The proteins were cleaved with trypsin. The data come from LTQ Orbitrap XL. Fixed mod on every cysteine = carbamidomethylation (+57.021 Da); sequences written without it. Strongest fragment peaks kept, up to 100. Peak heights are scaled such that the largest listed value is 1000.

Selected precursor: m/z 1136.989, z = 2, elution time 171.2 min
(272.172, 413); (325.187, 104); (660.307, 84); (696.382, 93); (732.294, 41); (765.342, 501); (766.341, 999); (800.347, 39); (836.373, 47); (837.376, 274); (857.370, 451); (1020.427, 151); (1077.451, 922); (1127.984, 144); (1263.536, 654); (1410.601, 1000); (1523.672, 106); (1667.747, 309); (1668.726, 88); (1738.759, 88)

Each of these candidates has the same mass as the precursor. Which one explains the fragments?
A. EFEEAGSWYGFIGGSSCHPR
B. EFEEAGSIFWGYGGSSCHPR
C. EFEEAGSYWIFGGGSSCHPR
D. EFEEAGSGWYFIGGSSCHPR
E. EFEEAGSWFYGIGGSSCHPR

B, which is EFEEAGSIFWGYGGSSCHPR.

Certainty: very strong, 99%
Labelled peaks:
1410.601 y12
1077.451 y10
1263.536 y11
857.370 y8
272.172 y2
1667.747 y15
1020.427 y9
1127.984 prec-H2O²⁺
1523.672 y13
1738.759 y16
732.294 b7-H2O
800.347 y7